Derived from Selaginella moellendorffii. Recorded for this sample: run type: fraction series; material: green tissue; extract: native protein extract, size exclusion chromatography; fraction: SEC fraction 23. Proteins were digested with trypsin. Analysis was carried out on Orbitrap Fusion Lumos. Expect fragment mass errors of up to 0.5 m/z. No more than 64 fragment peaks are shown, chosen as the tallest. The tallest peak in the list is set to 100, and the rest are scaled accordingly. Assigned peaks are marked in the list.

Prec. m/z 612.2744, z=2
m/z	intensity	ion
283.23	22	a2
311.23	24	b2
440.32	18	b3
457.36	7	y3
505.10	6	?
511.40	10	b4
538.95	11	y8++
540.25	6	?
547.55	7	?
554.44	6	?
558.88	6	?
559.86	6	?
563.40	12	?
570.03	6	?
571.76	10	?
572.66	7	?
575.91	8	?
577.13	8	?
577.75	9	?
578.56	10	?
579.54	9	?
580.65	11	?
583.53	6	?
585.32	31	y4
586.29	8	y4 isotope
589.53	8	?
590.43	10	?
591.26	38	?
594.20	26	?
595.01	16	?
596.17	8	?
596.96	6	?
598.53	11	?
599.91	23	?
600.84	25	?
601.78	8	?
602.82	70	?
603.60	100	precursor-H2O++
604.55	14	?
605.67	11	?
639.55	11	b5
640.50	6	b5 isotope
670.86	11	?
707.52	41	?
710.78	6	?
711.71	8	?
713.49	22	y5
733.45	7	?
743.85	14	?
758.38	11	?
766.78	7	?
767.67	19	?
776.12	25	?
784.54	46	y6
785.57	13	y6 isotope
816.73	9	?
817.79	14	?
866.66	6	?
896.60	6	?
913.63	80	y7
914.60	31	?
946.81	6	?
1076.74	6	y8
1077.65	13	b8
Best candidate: FYEAQQM(+15.99)YK
Confidence: high, 99%
Also possible: none close
PTMs: oxidation on M7
Formula: C56H78N12O17S
Calculated monoisotopic mass: 1222.5329 Da
Backbone bonds with an ion: 7 of 8
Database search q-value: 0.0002
Observed mass: 1222.534 Da